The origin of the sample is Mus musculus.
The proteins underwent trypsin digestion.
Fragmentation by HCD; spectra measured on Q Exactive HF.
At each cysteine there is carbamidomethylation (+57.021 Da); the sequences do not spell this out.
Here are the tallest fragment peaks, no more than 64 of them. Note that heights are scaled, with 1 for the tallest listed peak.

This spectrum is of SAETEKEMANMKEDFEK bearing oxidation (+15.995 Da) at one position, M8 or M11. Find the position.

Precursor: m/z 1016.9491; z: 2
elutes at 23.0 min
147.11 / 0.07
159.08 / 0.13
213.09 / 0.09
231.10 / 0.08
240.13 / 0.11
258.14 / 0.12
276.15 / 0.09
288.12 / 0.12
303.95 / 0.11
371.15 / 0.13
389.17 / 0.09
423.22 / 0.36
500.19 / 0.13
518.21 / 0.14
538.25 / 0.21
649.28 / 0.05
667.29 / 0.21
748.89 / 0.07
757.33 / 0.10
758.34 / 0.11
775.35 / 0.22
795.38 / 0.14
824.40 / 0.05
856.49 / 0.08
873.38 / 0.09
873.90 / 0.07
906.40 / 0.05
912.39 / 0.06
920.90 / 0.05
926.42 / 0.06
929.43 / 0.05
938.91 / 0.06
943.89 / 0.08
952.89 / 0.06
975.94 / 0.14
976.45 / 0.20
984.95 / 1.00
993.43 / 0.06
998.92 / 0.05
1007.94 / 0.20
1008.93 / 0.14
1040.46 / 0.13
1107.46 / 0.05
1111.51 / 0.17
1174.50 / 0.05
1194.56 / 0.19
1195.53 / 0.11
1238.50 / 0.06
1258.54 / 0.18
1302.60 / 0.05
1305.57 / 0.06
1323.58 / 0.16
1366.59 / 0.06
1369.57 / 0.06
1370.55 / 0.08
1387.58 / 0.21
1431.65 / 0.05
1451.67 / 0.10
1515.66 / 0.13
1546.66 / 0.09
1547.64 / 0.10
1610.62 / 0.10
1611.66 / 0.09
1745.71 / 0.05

y7 at 926.42, y8 at 1040.46 and y9 at 1111.51 can be explained by M8 but not by M11. Assigned site M8: SAETEKEM[+15.9949]ANMKEDFEK.

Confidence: 99%
Fragment annotation:
- p-CH4SO²⁺, 984.95
- y3, 423.22
- b7, 775.35
- y4, 538.25
- y11, 1387.58
- y5, 667.29
- p-H2O²⁺, 1007.94
- y10, 1258.54
- y9, 1111.51
- y11-CH4SO, 1323.58
- b5, 518.21
- y6, 795.38
- b4-H2O, 371.15
- y12, 1515.66
- b5-H2O, 500.19
- b2, 159.08
- y8, 1040.46
- y2-H2O, 258.14
- b3, 288.12
- y12²⁺, 758.34
- y12-CH4SO, 1451.67
- b7-H2O, 757.33
- y14²⁺, 873.38
- b4, 389.17
- b14-CH4SO, 1546.66
- internal-ET-H2O, 213.09
- y2, 276.15
- b16²⁺, 943.89
- y11-NH3, 1370.55
- internal-ET, 231.10
- y1, 147.11
- y11-H2O, 1369.57
- y7, 926.42
- b12, 1366.59
- b11, 1238.50
- b10, 1107.46
- y5-H2O, 649.28
- b11-CH4SO, 1174.50
- b12-CH4SO, 1302.60